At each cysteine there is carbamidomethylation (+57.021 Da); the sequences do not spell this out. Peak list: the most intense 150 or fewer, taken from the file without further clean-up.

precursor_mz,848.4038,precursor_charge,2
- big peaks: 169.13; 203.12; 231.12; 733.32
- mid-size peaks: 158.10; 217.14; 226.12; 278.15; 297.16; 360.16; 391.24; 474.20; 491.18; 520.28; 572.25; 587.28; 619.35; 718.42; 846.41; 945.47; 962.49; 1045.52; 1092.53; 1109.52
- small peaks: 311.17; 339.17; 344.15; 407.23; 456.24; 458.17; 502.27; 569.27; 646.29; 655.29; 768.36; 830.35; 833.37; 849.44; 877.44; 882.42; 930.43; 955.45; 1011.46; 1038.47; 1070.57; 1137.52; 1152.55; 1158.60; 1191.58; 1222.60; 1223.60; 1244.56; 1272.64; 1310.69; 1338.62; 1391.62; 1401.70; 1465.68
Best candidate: MVENIM[Oxidation]DEVVEIMK
Certainty: very strong
Formula: C71H122N16O25S3
Precursor error: +0.1 ppm
Share of listed intensity explained: 55%
Bond coverage: 10 of 13
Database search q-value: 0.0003
Protein: Apolipoprotein B-100 (LOC106571178, A0A1S3M854)
Neutral mass: 1694.793 Da
Ion assignments: 278.15 [y2], 391.24 [y3], 520.28 [y4], 619.35 [y5], 718.42 [y6], 962.49 [y8], 1109.52 [y9], 1222.60 [y10], 1465.68 [y12], 231.12 [b2], 360.16 [b3], 474.20 [b4], 587.28 [b5], 502.27 [y4-H2O], 945.47 [y8-NH3], 1045.52 [y9-CH4SO], 1272.64 [y11-CH4SO], 203.12 [a2], 344.15 [internal DEV], 491.18 [internal M[Oxidation]DEV], 1223.60 [y10 isotope]

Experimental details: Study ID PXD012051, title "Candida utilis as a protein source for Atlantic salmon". The sample was taken from Salmo salar. Plasma diluted to 40 µg protein, in-solution trypsin digestion, ZipTip C18 cleanup; nanoLC on 50 cm Acclaim PepMap C18 coupled to Q Exactive, DDA top-10 HCD, label-free MS1 quantification with MaxQuant. The proteins had been digested by trypsin. Instrument = Q Exactive.